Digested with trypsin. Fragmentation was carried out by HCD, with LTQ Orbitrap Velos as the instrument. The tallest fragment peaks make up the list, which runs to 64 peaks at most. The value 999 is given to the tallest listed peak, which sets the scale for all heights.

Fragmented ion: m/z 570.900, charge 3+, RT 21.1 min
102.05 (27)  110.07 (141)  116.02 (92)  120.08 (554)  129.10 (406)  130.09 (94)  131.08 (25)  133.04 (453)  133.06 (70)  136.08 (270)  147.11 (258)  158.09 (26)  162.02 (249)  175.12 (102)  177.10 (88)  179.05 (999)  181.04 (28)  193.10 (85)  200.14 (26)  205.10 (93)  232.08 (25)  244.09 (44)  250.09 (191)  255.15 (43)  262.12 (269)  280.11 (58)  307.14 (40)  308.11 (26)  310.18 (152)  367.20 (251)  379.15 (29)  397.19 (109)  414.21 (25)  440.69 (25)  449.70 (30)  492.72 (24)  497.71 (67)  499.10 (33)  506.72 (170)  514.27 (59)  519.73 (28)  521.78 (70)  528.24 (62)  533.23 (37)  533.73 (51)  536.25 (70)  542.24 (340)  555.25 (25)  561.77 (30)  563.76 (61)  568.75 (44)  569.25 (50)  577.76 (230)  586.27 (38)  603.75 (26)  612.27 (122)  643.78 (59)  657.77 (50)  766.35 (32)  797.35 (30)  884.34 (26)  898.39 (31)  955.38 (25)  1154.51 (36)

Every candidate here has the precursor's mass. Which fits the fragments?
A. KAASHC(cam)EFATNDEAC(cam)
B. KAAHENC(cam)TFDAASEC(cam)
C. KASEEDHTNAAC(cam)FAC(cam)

C, peptide KASEEDHTNAAC(cam)FAC(cam). b and y ion matches: 3 for A, 2 for B and 11 for C.

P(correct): 0.99
Ions assigned: 102.05 immonium E | 110.07 immonium H | 120.08 immonium F | 133.04 immonium C(cam) | 179.05 y1 | 200.14 b2 | 232.08 y2-H2O | 250.09 y2 | 280.11 C(cam)F-CO internal | 308.11 C(cam)F internal | 440.69 b8-H2O++ | 449.70 b8++ | 497.71 b9-H2O++ | 506.72 b9++ | 533.23 b10-H2O++ | 533.73 b10-NH3++ | 542.24 b10++ | 568.75 b11-H2O++ | 569.25 b11-NH3++ | 577.76 b11++ | 657.77 b12++ | 797.35 b7 | 898.39 b8 | 1154.51 b11